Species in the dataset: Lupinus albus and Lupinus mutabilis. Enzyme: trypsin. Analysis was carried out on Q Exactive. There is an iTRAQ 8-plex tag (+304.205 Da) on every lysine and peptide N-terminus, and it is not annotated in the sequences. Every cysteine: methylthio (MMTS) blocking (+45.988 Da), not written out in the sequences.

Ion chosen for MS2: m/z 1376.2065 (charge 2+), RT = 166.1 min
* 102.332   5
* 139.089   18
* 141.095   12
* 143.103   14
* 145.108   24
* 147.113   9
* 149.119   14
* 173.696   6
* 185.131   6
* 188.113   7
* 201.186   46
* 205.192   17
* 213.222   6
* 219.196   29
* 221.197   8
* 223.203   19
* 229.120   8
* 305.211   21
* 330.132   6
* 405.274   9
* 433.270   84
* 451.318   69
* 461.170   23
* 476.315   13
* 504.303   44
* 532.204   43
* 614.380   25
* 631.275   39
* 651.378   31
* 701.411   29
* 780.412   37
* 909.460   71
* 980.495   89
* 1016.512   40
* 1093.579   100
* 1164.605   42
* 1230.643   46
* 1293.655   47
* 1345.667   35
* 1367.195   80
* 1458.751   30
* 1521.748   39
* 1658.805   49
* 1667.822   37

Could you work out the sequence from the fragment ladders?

For the precursor at m/z 1376.2065 in charge state 2+, the neutral mass is 2750.398 Da.

y series | from C-terminus | start H2O + H+ (19.018):
y1 451.318: +432.300 = K(+304.21)
y2 614.380: +163.062 = Y
y3 701.411: +87.031 = S
y ion 1016.512: +315.101 = residues not identified by this step
y ion 1230.643: +214.131 = possibly L/I + T (order not shown)
y ion 1345.667: +115.024 = D
y ion 1458.751: +113.084 = L/I
Between the last y ion and the whole peptide (MH+): 1292.65 = residues not identified by this step

Reading the b ions from the N-terminus, with a proton (1.007) as the start:
b1 433.270: +432.263 = Q with the terminal +304.21
b2 504.303: +71.033 = A
b3 651.378: +147.075 = F
b4 780.412: +129.034 = E
b5 909.460: +129.048 = E
b6 980.495: +71.035 = A
b7 1093.579: +113.084 = L/I
b8 1164.605: +71.026 = A
b9 1293.655: +129.050 = E
b11 1521.748: +228.093 = possibly D + L/I, or E + V, or M + P, or N + N (order not shown)

That gives QAFEEALAELD[214.131 Da][315.101 Da]SYK; these steps do not settle the rest. I and L are not distinguished.

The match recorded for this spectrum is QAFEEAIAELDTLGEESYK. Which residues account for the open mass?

214.131 Da is TL, whose residues add up to 214.132.
315.101 Da is GEE, whose residues add up to 315.107.
The whole peptide comes to 2750.411 Da, against 2750.398 measured.

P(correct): 0.99
Ions assigned:
- 305.211: whole tag
- 405.274: a1
- 433.270: b1
- 451.318: y1
- 476.315: a2
- 504.303: b2
- 614.380: y2
- 651.378: b3
- 701.411: y3
- 780.412: b4
- 909.460: b5
- 980.495: b6
- 1016.512: y6
- 1093.579: b7
- 1164.605: b8
- 1230.643: y8
- 1293.655: b9
- 1345.667: y9
- 1367.195: p-H2O++
- 1458.751: y10
- 1521.748: b11